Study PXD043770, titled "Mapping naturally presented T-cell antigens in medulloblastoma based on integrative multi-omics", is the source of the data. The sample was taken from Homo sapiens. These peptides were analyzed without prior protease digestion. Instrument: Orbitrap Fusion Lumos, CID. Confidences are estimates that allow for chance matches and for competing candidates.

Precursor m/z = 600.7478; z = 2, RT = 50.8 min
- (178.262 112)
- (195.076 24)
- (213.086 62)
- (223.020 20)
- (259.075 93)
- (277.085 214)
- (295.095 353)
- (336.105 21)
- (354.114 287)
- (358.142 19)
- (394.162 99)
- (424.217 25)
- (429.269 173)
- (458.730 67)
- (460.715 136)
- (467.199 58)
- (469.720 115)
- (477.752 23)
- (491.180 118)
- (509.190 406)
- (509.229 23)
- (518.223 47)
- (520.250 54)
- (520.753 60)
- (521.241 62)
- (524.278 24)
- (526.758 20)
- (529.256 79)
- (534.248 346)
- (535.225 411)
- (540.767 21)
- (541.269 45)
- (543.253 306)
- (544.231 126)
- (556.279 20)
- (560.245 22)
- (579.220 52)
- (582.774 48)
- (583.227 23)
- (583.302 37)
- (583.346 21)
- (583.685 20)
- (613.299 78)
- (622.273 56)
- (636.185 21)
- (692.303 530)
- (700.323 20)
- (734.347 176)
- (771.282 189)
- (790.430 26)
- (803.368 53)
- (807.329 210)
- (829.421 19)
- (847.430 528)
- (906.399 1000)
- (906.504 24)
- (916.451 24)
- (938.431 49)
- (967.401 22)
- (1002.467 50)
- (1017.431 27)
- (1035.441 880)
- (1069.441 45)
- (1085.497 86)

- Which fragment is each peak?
    295.10 y2 +EM(ox)
  394.16 y3 +V
  509.19 y4 +D
  622.27 y5 +I
  579.22 b4
  692.30 b5 +I
  807.33 b6 +D
  906.40 b7 +V
  1035.44 b8 +E
  518.22 b8^2+
  277.09 y2-H2O
  491.18 y4-H2O
  1017.43 b8-H2O

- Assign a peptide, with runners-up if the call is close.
  HYDYIDVEM(ox)
Reliability: confident, 99%

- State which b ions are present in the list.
  b4, b5, b6, b7 and b8.